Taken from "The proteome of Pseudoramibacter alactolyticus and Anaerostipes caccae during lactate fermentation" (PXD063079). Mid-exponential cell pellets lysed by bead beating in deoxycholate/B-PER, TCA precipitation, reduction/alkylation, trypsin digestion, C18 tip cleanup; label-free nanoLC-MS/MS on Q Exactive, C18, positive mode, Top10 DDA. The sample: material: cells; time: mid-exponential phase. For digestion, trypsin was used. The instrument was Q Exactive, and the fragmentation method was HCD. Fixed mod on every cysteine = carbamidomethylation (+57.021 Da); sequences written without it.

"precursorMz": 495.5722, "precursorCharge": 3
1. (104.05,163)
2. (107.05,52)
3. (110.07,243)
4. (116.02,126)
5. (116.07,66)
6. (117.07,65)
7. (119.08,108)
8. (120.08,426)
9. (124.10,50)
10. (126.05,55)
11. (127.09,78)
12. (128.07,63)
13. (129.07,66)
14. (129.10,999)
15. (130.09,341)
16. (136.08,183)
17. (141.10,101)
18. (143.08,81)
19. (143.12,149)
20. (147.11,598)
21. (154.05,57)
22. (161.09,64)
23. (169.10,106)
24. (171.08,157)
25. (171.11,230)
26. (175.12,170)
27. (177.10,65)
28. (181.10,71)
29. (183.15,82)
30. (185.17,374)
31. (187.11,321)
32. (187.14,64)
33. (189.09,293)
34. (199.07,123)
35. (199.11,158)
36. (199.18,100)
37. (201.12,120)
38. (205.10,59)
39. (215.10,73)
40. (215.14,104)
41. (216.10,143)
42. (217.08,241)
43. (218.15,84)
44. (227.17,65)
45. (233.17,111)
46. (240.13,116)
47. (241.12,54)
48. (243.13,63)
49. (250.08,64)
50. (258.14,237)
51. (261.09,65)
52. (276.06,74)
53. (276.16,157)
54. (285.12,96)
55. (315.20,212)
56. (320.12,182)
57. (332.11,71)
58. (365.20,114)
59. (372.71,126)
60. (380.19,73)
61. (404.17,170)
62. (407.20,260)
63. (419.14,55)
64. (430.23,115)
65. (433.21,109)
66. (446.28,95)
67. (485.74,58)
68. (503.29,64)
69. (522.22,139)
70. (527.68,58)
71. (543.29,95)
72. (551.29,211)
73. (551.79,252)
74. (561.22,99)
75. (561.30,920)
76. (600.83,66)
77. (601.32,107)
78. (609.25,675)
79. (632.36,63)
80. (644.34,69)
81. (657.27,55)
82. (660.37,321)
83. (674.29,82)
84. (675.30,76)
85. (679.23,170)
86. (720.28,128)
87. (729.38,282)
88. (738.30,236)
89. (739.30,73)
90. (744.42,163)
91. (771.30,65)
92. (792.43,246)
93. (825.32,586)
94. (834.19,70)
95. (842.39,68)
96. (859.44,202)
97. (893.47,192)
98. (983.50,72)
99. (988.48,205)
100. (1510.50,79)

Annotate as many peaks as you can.
147.11: y1 +K
276.16: y2 +E
407.20: y3 +M
522.22: y4 +D
609.25: y5 +S
738.30: y6 +E
825.32: y7 +S
446.28: b4
561.30: b5 +D
660.37: b6 +V
129.10: y1-H2O
130.09: y1-NH3
258.14: y2-H2O
720.28: y6-H2O
141.10: b3-H2O++
543.29: b5-H2O
729.38: b7-H2O
365.20: b7-H2O++
320.12: internal-GFD
332.11: internal-ESD
433.21: internal-LGFD
104.05: imm(M)
120.08: imm(F)

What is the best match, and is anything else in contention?
KLGFDVSESDMEK (firm, 99%)

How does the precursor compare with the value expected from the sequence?
The calculated value is m/z 495.5694, and the resulting error is +5.6 ppm.

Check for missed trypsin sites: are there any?
The enzyme failed to cut after K1, giving a count of 1.

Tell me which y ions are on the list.
y1, y2, y3, y4, y5, y6 and y7.